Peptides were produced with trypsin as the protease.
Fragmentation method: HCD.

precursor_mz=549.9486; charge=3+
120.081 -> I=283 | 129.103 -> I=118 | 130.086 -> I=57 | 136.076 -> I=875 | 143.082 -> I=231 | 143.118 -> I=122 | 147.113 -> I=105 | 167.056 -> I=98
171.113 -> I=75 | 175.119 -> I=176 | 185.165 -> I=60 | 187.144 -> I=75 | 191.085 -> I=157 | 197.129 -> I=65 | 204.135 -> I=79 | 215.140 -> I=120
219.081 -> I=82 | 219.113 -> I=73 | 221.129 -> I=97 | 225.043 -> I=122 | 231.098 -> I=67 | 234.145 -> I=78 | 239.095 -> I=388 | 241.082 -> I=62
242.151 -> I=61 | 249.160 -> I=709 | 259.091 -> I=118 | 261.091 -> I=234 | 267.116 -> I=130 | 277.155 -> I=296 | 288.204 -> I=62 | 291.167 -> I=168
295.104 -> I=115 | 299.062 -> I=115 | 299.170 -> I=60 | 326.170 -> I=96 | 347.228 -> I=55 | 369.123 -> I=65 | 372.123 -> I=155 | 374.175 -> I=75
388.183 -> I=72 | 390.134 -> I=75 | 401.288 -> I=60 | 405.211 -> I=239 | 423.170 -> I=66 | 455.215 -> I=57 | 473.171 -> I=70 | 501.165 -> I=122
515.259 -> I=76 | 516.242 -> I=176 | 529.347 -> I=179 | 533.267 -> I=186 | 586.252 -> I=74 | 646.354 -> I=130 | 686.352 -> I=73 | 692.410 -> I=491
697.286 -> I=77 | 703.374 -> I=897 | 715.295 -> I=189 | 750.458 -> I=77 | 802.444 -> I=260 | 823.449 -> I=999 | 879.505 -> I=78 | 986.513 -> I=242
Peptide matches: {"EEMELTLVGLQNSGK": 0.99}
Elemental formula: C69H118N18O26S
Error: +3.3 ppm
Intensity explained: 32%
Measured neutral mass: 1646.824 Da
Peak labels: 703.374 = y7, 802.444 = y8, 405.211 = y4, 715.295 = b6-H2O, 533.267 = y5, 516.242 = y5-NH3, 291.167 = y3, 372.123 = b3-H2O, 646.354 = y6, 501.165 = b4-H2O, 129.103 = y1-H2O, 259.091 = b2, 147.113 = y1, 204.135 = y2, 515.259 = y5-H2O, 374.175 = int MEL, 390.134 = b3, 686.352 = y7-NH3, 388.183 = y4-NH3, 231.098 = a2, 241.082 = b2-H2O, 299.170 = int GLQ, 130.086 = y1-NH3